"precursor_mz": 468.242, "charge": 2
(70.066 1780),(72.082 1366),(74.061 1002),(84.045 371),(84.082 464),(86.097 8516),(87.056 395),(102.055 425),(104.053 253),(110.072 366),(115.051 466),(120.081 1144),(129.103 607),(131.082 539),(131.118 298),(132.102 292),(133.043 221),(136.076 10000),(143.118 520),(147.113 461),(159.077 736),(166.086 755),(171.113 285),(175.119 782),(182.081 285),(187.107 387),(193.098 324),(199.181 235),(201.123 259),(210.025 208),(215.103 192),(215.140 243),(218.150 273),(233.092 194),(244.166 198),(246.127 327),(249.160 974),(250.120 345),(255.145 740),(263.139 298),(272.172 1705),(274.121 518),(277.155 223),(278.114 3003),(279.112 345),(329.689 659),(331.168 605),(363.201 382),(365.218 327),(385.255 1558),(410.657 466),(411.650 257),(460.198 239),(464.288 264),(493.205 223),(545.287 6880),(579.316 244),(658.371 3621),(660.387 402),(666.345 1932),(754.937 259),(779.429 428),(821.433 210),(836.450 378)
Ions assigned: 70.066 (imm P) | 86.097 (imm L/I) | 87.056 (a2) | 115.051 (b2) | 133.043 (imm C(cam)) | 136.076 (imm Y) | 175.119 (y1) | 246.127 (int. LC(cam)-28) | 249.160 (int. YL-28) | 250.120 (a3) | 255.145 (y2-17) | 272.172 (y2) | 274.121 (int. LC(cam)) | 277.155 (int. YL) | 278.114 (b3) | 329.689 (y5^2) | 385.255 (y3) | 545.287 (y4) | 658.371 (y5) | 821.433 (y6)
Top candidate: GGYLC(cam)LPR
Certainty: weak
Also possible: GGYLC(cam)IPR, weak
The sequence fits with Ile and with Leu.
Neutral mass: 934.469 Da

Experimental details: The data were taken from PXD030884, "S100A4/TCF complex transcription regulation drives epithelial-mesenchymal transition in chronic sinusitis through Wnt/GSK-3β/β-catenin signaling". Sample from Homo sapiens. Sample conditions: material: nasal mucosa tissue; clinical group: chronic rhinosinusitis. Proteins were subjected to digestion with trypsin. Run on Q Exactive HF, fragmented with HCD.